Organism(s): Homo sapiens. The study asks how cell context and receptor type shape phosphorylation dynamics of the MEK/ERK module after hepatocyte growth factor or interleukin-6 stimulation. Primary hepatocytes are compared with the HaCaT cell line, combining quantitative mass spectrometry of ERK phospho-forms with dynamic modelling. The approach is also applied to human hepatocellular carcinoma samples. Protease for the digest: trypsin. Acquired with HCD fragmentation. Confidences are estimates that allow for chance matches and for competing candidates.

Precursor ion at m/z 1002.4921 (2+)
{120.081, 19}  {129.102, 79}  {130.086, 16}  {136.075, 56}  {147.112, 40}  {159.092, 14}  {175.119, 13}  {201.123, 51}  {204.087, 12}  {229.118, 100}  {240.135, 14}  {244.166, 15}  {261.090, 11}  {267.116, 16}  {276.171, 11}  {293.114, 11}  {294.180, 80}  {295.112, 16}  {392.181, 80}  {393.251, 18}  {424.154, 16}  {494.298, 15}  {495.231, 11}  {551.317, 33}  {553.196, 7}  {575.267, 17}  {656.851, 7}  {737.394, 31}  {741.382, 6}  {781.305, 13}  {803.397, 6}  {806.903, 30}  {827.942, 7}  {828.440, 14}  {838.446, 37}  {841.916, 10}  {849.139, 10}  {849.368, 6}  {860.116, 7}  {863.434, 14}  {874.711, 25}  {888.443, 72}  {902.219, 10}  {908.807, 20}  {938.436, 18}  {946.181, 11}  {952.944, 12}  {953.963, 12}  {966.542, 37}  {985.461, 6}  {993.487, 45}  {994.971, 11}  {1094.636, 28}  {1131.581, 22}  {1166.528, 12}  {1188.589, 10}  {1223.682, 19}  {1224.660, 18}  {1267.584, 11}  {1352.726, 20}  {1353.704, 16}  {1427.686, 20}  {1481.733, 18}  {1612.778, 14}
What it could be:
1. VEYMEEEKKTWGTVFK - 99%
PTMs: none
Chemical formula: C92H138N20O28S
Mass error: -0.7 ppm
Bonds covered: 15 of 15
Species: Homo sapiens
Order taken from the database: none
Matched peaks: 229.118 -> b2, 392.181 -> b3, 294.180 -> y2, 129.102 -> y1-H2O, 888.443 -> y14 2+, 136.075 -> Y immonium, 201.123 -> a2, 993.487 -> precursor-H2O 2+, 147.112 -> y1, 838.446 -> y7, 966.542 -> y8, 551.317 -> y5, 737.394 -> y6, 806.903 -> y13 2+, 1094.636 -> y9, 1352.726 -> y11, 120.081 -> F immonium, 1223.682 -> y10, 393.251 -> y3, 575.267 -> b9-NH3 2+, 424.154 -> int EYM, 130.086 -> y1-NH3, 295.112 -> int YM, 267.116 -> int YM-CO, 494.298 -> y4, 159.092 -> W immonium, 1612.778 -> y13, 781.305 -> b6, 1166.528 -> b9, 952.944 -> y15 2+, 293.114 -> int EY, 276.171 -> y2-H2O, 1267.584 -> b10, 261.090 -> int ME, 553.196 -> int EYME, 741.382 -> y12 2+